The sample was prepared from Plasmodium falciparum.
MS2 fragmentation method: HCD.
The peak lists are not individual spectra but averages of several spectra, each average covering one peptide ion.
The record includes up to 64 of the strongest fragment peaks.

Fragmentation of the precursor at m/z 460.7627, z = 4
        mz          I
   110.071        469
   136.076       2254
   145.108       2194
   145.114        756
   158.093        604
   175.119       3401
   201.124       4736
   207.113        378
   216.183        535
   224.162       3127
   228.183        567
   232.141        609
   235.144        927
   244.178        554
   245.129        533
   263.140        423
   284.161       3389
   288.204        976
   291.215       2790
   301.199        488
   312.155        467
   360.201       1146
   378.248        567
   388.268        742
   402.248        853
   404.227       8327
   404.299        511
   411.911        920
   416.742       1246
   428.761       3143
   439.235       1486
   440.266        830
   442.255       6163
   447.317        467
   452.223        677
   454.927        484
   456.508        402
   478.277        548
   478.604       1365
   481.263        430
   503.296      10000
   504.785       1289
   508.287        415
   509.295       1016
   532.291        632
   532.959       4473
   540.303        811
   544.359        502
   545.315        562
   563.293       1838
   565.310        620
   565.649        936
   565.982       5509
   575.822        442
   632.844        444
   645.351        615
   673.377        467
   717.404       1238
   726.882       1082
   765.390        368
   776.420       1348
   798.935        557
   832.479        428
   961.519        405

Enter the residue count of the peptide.
Peptide length = 12 residues.

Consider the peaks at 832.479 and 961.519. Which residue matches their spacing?
gap=129.040; residue=glutamate (E); residue mass=129.043

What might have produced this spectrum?
1. [iTRAQ4plex]-VYAEK[iTRAQ4plex]EAANEK[iTRAQ4plex]R	almost certain

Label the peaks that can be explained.
ion	m/z
y1	175.12
y2	447.32
y2 2+	224.16
y6	832.48
y6 2+	416.74
y7	961.52
y7 2+	481.26
y8 3+	411.91
y9 3+	454.93
y10 2+	717.40
y10 3+	478.60
y11 2+	798.94
y11 3+	532.96
b1	244.18
b3	478.28
b5 2+	440.27
b6 2+	504.79
b7 2+	540.30
b8 2+	575.82
b9 2+	632.84
y1-NH3	158.09
y4-NH3	673.38
a1	216.18
p-NH3 4+	456.51
imm(Y)	136.08
intact tag	145.11

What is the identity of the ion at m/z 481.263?
Peak m/z 481.263 -> y7 2+: the last 7 residues (EAANEKR), charge 2+.